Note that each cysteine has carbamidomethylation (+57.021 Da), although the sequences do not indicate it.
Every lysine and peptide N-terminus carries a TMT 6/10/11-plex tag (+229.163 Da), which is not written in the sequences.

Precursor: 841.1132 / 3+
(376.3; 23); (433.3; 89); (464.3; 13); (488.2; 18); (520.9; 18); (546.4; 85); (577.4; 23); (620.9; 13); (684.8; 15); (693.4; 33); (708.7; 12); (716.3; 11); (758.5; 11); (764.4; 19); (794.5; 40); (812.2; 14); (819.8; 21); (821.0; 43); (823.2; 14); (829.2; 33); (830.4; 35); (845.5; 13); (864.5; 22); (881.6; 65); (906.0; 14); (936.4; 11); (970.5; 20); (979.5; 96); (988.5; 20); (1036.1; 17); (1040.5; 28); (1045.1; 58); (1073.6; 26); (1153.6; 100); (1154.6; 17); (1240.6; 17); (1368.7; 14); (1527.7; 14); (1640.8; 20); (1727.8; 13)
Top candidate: VGDSQNPLLSDGDLSTM(ox)IGK, near certain
Theoretical neutral mass: 2520.3147 Da; Explained intensity: 87%; Backbone bonds with an ion: 13 of 19; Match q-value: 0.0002; Protein match: Transcription initiation factor IIB (GTF2B, Q00403); Position in protein: 67-86; Neutral mass: 2520.318 Da; Order not shown by the fragments: V1-Q5, D11-D13
Ions assigned: y1 = 376.3; y2 = 433.3; y3 = 546.4; y4 = 693.4; y5 = 794.5; y6 = 881.6; y11 = 1368.7; y11++ = 684.8; b5 = 716.3; b6 = 830.4; b7++ = 464.3; b8 = 1040.5; b8++ = 520.9; b9 = 1153.6; b9++ = 577.4; b10 = 1240.6; b10++ = 620.9; b13 = 1527.7; b13++ = 764.4; b14 = 1640.8; b14++ = 821.0; b15 = 1727.8; b17++ = 988.5; b18++ = 1045.1; b19++ = 1073.6; b14-H2O++ = 812.2; b16-H2O++ = 906.0; b17-H2O++ = 979.5; b18-H2O++ = 1036.1; b15++ or y6-NH3 = 864.5; b9 isotope = 1154.6

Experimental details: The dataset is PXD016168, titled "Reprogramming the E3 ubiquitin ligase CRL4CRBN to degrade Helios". The sample was prepared from Homo sapiens. Recorded for this sample: run type: fraction series; strain: Jurkat; material: cells; health: T-cell acute lymphoblastic leukemia cell line; time: 4 hours; tmt channels: vehicle (DMSO) x3, ALV1 1 µM, ALV2 1 µM; fraction: 1. The proteins had been digested by trypsin. Instrument used: Orbitrap Fusion Lumos. Fragmentation used: CID. MS2 resolution: low (0.5 m/z tolerance).